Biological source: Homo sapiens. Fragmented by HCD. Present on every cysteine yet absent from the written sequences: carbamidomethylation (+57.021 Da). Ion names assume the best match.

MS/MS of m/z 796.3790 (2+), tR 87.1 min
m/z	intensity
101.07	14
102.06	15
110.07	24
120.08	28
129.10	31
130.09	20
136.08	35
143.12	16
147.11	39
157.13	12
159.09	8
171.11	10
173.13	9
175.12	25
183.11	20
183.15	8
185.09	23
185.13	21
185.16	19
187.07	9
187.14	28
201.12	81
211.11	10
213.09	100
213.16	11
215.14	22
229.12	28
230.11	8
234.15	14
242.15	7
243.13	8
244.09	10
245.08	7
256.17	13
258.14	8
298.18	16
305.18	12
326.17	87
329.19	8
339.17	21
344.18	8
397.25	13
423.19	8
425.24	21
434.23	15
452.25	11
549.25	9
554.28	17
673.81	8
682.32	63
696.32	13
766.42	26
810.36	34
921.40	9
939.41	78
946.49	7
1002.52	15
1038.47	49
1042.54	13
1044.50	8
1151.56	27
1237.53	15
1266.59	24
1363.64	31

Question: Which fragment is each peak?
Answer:
y1 147.11
y2 234.15
y3 305.18
y4 434.23
y5 549.25
y6 696.32
y7 810.36
y8 939.41
y9 1038.47
y10 1151.56
y11 1266.59
y12 1363.64
y12++ 682.32
b2 229.12
b3 326.17
b5 554.28
y1-H2O 129.10
y1-NH3 130.09
y8-H2O 921.40
y12-NH3++ 673.81
b2-H2O 211.11
b4-H2O 423.19
a1 102.06
a2 201.12
a3 298.18
internal PD-CO 185.09
internal LV-CO 185.16
internal PD 213.09
internal LV 213.16
internal EN 244.09
internal DE 245.08
internal VPDL 425.24
Imm-F 120.08

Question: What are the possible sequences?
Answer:
  EVPDLVENFDEASK: 99%

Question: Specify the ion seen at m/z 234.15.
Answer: At m/z 234.15 the ion is y2, which denotes the last 2 residues (SK), charge 1+.

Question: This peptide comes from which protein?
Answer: Transcription factor BTF3 (BTF3, P20290), residues 189 to 202.

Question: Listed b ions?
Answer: b2, b3 and b5.

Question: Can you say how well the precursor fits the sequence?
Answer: The error is +1.3 ppm, given a calculated m/z of 796.3779.